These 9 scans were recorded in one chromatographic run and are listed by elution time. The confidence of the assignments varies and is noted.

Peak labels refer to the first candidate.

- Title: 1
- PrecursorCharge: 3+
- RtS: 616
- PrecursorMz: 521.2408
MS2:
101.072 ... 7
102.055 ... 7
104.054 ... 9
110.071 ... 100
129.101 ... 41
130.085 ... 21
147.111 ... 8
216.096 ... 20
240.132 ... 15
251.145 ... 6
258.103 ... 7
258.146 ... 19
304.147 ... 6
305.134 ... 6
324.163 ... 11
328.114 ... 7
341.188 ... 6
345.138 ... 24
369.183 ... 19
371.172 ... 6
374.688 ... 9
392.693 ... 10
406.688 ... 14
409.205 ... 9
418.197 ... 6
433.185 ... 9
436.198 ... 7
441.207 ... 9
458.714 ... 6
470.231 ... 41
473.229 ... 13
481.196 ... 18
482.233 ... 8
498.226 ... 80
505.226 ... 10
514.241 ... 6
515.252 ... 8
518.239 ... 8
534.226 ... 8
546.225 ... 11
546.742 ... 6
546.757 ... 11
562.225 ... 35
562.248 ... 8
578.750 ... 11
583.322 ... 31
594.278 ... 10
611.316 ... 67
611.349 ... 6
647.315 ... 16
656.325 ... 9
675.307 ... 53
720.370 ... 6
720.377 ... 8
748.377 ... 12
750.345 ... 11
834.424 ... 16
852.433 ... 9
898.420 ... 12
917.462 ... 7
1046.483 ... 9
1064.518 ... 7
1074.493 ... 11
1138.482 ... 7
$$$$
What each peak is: 147.11 (y(1)+ +K); 750.35 (y(6)+); 304.15 (b(2)+ +RM(ox)); 433.19 (b(3)+ +E); 562.23 (b(4)+ +E); 675.31 (b(5)+ +L); 406.69 (b(6)++ +H); 514.24 (b(8)++ +SQ); 578.75 (b(9)++ +E); 129.10 (y(1)-H2O+); 130.09 (y(1)-NH3+); 258.15 (y(2)-NH3+); 498.23 (b(4)-CH4SO+); 611.32 (b(5)-CH4SO+); 441.21 (b(7)-H2O++); 505.23 (b(8)-H2O++); 1138.48 (b(9)-H2O+); 647.32 (a(5)+); 345.14 (int(SQE)); 101.07 (Imm-Q); 102.06 (Imm-E); 104.05 (Imm-M); 110.07 (Imm-H)
Sequence: RM(ox)EELHSQEMQK
Assignment confidence: 99%
Could also be: n/a

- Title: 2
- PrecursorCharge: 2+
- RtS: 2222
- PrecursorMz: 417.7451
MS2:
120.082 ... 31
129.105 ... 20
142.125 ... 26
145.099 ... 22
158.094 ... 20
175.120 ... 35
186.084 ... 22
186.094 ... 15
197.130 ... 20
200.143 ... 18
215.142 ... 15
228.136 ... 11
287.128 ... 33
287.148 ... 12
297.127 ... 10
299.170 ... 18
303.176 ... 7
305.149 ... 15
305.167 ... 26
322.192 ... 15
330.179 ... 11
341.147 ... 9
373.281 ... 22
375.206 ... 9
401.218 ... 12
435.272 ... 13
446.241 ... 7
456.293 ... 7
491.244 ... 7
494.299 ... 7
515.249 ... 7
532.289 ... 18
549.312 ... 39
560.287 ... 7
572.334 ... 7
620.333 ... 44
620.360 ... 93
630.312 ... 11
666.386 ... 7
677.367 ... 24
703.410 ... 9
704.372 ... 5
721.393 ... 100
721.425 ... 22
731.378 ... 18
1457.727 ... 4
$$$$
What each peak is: 175.12 (y(1)+ +R); 322.19 (y(2)+ +F); 435.27 (y(3)+ +L); 549.31 (y(4)+ +N); 620.36 (y(5)+ +A); 721.39 (y(6)+ +T); 215.14 (b(2)+ +IT); 158.09 (y(1)-NH3+); 305.17 (y(2)-NH3+); 532.29 (y(4)-NH3+); 704.37 (y(6)-NH3+); 197.13 (b(2)-H2O+); 228.14 (int(NL)); 299.17 (int(ANL)); 375.21 (int(NLF)); 446.24 (int(ANLF)); 120.08 (Imm-F)
Sequence: ITANLFR
Assignment confidence: 99%
Could also be: n/a

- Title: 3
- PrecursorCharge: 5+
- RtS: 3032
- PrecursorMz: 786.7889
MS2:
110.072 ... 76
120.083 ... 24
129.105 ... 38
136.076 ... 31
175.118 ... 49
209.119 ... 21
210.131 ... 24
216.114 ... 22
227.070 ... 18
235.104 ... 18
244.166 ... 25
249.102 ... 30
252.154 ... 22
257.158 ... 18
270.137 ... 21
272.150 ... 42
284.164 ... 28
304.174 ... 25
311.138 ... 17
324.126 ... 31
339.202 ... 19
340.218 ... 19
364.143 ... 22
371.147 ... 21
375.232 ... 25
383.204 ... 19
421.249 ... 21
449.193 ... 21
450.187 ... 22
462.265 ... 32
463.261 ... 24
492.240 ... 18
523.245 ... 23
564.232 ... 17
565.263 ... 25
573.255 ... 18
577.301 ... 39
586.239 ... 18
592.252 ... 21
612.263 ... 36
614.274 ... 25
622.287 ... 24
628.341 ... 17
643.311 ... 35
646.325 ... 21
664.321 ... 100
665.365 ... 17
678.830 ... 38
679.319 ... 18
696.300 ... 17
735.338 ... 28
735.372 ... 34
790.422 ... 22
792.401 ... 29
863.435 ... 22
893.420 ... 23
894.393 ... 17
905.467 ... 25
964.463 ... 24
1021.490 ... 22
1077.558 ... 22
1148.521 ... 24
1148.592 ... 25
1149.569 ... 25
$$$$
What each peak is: 175.12 (y(1)+ +R); 375.23 (y(3)+ +TV); 462.27 (y(4)+ +S); 577.30 (y(5)+ +D); 664.32 (y(6)+ +S); 735.37 (y(7)+ +A); 893.42 (y(9)+ +SA); 964.46 (y(10)+ +A); 1077.56 (y(11)+ +I); 1149.57 (y(23)++); 565.26 (b(5)+); 622.29 (b(6)+ +G); 643.31 (b(12)++); 678.83 (b(13)++ +A); 257.16 (y(2)-NH3+); 646.33 (y(6)-H2O+); 324.13 (int(GHE)); 492.24 (int(IYQS)); 110.07 (Imm-H); 136.08 (Imm-Y)
Sequence: LQGHEGPVC(cam)AVHAIYQSGPSEGEQHALIASAASDSTVR
Assignment confidence: 90%
Could also be: n/a

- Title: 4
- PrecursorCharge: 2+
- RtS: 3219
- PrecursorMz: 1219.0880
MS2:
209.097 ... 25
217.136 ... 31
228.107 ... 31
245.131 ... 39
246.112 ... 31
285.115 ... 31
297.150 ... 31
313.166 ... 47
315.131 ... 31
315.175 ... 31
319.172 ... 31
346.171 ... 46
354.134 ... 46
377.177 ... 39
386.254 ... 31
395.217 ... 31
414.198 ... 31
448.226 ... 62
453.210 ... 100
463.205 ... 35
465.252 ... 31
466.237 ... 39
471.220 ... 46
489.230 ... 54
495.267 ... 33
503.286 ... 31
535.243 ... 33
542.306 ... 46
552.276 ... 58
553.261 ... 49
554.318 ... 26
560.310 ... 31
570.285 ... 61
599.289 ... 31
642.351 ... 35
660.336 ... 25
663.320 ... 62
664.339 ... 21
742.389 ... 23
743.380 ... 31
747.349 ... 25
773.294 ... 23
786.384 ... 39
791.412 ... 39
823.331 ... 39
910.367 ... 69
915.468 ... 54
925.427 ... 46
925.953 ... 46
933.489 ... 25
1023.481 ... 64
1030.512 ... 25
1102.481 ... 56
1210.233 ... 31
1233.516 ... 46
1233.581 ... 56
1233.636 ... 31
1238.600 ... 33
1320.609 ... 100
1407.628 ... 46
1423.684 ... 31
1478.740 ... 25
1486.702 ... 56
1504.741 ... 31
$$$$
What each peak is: 319.17 (y(3)+ +GSR); 823.33 (y(7)+); 910.37 (y(8)+ +S); 1233.58 (y(11)+ +PLL); 1320.61 (y(12)+ +S); 1407.63 (y(13)+ +S); 925.43 (y(17)++); 489.23 (b(6)+); 1030.51 (b(11)+); 1486.70 (y(14)-H2O+); 297.15 (b(4)-H2O+); 471.22 (b(6)-H2O+); 570.29 (b(7)-H2O+); 915.47 (b(10)-H2O+); 346.17 (int(PFT))
Sequence: GVSASSVPFTPSSPLLSC(cam)SQEGSR
Assignment confidence: 90%
Could also be: n/a

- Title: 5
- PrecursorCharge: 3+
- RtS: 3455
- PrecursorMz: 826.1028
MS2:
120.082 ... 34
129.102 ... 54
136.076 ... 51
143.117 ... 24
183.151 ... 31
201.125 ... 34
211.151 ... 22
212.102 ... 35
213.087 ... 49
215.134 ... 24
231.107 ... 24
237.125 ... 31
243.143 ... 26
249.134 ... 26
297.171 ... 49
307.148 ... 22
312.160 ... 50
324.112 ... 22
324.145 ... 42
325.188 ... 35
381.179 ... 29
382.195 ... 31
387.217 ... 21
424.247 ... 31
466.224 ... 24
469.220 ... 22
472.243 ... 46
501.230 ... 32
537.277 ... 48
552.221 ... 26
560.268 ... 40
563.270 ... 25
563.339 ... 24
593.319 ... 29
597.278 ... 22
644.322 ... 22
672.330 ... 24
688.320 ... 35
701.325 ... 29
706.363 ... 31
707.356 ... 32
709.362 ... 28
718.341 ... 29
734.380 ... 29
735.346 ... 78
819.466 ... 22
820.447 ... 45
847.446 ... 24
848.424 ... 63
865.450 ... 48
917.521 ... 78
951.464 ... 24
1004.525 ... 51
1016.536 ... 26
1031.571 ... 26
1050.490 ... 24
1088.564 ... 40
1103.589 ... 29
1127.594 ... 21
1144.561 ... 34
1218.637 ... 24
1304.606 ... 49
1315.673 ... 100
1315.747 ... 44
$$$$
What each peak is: 593.32 (y(5)+); 297.17 (y(5)++); 820.45 (y(7)+ +NI); 917.52 (y(8)+ +P); 1004.53 (y(9)+ +S); 1103.59 (y(10)+ +V); 1218.64 (y(11)+ +D); 1315.67 (y(12)+ +P); 865.45 (b(8)+); 129.10 (y(1)-H2O+); 312.16 (b(3)-NH3+); 735.35 (b(7)-NH3+); 847.45 (b(8)-H2O+); 848.42 (b(8)-NH3+); 1016.54 (b(10)-NH3+); 1144.56 (b(11)-NH3+); 672.33 (int(PNIFEA)); 120.08 (Imm-F)
Sequence: QSLAQSHLPAQPDVSPNIFEAVK
Assignment confidence: 90%
Could also be: n/a

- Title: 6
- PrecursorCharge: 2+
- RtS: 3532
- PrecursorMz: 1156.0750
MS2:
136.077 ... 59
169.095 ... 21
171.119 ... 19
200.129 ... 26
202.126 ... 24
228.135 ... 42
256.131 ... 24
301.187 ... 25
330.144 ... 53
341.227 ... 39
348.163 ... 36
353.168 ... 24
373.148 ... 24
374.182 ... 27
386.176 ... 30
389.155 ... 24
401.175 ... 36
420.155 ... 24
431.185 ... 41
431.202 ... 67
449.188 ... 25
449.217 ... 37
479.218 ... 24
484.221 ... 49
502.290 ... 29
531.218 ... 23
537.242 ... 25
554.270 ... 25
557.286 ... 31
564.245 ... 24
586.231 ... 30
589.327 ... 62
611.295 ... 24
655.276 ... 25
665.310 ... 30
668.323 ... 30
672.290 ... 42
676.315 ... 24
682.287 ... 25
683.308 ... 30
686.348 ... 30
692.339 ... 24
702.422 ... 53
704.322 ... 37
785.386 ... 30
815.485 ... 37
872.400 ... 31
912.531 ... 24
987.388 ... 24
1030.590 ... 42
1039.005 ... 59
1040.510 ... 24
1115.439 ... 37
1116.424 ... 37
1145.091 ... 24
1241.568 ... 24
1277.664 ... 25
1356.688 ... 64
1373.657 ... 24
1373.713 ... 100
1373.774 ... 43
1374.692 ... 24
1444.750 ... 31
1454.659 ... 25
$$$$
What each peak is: 502.29 (y(4)+); 589.33 (y(5)+ +S); 702.42 (y(6)+ +L); 815.49 (y(7)+ +L); 1030.59 (y(9)+ +TN); 1373.71 (y(12)+ +PMD); 1444.75 (y(13)+ +A); 1039.01 (y(19)++); 683.31 (b(6)+); 912.53 (y(8)-NH3+); 1356.69 (y(12)-NH3+); 401.18 (b(4)-H2O+); 564.25 (b(5)-H2O+); 256.13 (int(APS)); 484.22 (int(PSAPM)); 136.08 (Imm-Y)
Sequence: YAPSYTPSAPMDTNLLSNIQK
Assignment confidence: 90%
Could also be: n/a

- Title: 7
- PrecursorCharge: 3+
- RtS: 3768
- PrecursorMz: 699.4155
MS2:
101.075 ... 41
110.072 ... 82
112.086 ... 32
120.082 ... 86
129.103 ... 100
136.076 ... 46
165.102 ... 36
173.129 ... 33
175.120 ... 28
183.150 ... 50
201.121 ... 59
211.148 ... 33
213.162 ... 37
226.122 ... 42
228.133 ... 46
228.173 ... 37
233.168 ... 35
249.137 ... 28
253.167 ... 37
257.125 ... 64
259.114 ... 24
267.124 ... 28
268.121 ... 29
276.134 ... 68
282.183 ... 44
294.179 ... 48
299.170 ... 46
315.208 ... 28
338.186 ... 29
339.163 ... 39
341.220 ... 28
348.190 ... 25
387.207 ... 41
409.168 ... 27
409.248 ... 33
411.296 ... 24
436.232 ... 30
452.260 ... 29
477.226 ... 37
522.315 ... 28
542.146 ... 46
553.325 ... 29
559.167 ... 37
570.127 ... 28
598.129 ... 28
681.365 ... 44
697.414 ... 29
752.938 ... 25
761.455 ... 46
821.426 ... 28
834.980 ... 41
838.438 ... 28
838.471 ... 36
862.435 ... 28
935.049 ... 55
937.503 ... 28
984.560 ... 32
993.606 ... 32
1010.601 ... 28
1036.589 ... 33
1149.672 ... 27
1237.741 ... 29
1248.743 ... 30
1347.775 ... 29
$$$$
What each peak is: 175.12 (y(1)+ +R); 697.41 (y(12)++); 761.46 (y(13)++ +Q); 834.98 (y(14)++ +F); 935.05 (y(16)++ +SL); 984.56 (y(17)++ +V); 228.17 (b(2)+ +KV); 315.21 (b(3)+ +S); 522.32 (b(9)++); 838.44 (y(7)-NH3+); 937.50 (y(8)-NH3+); 1036.59 (y(9)-NH3+); 1149.67 (y(10)-NH3+); 1248.74 (y(11)-NH3+); 752.94 (y(13)-NH3++); 211.15 (b(2)-NH3+); 299.17 (int(VQA)); 341.22 (int(QVL)); 411.30 (int(VLVV)); 112.09 (Imm-R-NH3); 120.08 (Imm-F)
Sequence: KVSLFQQVLVVQALRPDR
Assignment confidence: 90%
Could also be: n/a

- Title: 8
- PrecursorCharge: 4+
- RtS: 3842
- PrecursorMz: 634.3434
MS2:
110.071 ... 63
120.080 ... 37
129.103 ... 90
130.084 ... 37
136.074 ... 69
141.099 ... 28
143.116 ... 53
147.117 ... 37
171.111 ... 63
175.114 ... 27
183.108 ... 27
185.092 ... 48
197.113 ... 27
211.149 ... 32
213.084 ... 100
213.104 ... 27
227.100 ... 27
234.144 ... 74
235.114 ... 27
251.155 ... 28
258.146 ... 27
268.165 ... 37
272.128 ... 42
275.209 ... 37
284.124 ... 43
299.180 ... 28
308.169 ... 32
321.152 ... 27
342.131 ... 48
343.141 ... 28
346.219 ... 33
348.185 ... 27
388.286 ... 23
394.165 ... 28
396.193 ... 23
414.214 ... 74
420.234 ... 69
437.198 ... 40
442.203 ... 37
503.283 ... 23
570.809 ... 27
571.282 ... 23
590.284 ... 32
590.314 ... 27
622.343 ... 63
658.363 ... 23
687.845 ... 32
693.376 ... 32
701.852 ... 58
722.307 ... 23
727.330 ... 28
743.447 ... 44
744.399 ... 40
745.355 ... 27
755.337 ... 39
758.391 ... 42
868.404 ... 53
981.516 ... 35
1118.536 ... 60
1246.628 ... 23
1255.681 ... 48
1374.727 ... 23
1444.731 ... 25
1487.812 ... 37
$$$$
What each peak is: 234.14 (y(2)+ +SK); 622.34 (y(6)+); 693.38 (y(7)+ +A); 258.15 (b(5)++); 701.85 (b(13)++); 758.39 (b(14)++ +L); 129.10 (y(1)-H2O+); 130.08 (y(1)-NH3+); 503.28 (y(5)-H2O+); 268.17 (b(3)-NH3+); 727.33 (b(7)-H2O+); 136.07 (Imm-Y)
Sequence: KGVTEDDGRPIYALVNLATTSVSK
Assignment confidence: 90%
Could also be: n/a

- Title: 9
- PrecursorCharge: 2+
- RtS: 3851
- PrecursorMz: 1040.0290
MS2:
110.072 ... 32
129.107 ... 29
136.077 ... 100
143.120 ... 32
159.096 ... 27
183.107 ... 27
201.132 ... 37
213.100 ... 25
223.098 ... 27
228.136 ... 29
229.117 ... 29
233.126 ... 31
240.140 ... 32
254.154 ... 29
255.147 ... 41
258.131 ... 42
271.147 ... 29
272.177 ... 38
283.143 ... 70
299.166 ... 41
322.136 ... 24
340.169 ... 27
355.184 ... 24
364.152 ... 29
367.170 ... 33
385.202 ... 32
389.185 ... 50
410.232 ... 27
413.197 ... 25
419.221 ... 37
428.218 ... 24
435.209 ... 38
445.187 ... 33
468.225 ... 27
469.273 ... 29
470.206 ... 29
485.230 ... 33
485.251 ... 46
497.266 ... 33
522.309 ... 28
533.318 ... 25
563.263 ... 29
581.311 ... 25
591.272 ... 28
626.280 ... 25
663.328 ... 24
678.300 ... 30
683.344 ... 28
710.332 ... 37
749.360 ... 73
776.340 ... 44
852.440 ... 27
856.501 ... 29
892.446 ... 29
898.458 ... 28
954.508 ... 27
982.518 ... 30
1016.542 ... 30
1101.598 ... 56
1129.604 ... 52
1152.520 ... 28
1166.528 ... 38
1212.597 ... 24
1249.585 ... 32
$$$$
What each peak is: 435.21 (y(3)+ +C(cam)QK); 563.26 (y(4)+ +Q); 710.33 (y(5)+ +F)
Sequence: AQATVLETLNTNLFQC(cam)QK
Assignment confidence: 60%
Could also be: n/a

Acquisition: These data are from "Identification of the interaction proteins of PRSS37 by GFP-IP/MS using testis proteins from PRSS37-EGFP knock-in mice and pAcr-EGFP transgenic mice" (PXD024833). The sample was prepared from Mus musculus. The sample: material: testis; genotype: PRSS37-EGFP knock-in heterozygous; extract: anti-GFP immunoprecipitation. Enzyme used for proteolysis: trypsin. Instrument = TripleTOF 5600.